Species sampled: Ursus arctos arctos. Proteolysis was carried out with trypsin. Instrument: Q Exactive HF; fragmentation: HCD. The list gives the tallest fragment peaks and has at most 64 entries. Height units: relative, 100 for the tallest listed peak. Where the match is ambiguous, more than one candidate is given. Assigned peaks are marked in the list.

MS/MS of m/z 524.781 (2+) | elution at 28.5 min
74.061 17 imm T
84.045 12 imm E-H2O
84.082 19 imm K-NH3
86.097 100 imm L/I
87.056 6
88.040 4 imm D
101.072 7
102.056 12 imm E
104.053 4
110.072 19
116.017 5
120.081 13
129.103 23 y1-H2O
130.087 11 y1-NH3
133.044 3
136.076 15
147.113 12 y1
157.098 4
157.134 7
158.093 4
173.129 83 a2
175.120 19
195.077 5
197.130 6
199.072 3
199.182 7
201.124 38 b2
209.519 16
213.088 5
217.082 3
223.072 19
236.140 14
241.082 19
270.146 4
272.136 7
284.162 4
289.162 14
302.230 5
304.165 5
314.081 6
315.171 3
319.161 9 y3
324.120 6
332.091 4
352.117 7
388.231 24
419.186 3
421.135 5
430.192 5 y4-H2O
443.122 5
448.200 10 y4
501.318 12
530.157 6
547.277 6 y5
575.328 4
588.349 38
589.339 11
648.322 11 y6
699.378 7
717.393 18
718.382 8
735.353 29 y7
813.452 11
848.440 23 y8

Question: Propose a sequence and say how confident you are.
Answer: SLLSTVEGDK 0.99

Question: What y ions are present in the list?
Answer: y1, y3, y4, y5, y6, y7 and y8.

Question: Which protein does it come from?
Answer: Carbonic anhydrase 1 (CA1, A0A452R738, Ursus americanus), residues 229 to 238; it is shared, with other genes numbering 2.

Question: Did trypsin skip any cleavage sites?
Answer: Missed sites: 0.

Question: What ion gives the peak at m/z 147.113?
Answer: Identity of m/z 147.113: y1 - the last residue (K), charge 1+.